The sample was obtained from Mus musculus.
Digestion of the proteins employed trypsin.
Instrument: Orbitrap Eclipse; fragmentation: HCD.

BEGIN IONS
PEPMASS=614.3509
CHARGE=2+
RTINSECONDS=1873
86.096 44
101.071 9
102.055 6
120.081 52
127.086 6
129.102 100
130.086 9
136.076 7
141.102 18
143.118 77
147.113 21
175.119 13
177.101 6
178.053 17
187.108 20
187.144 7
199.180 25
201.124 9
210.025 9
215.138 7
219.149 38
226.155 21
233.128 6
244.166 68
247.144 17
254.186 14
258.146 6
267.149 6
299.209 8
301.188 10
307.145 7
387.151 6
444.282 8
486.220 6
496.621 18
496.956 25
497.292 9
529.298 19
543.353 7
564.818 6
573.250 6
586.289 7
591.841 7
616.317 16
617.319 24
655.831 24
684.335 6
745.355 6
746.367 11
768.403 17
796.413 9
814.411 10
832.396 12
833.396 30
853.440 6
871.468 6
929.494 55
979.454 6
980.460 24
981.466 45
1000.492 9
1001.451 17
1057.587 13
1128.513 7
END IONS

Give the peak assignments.
86.096 is imm(L/I), 129.102 is y1-H2O, 130.086 is y1-NH3, 143.118 is a1, 147.113 is y1, 226.155 is y2-H2O, 244.166 is y2, 299.209 is b2, 387.151 is internal GDVD, 444.282 is y4, 529.298 is y10(2+), 543.353 is y5, 853.440 is b8-H2O, 929.494 is y9, 1057.587 is y10

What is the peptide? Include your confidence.
* [Carbamidomethyl]-LKGDVDVSLPK, probability 85%
* anything else, probability 15%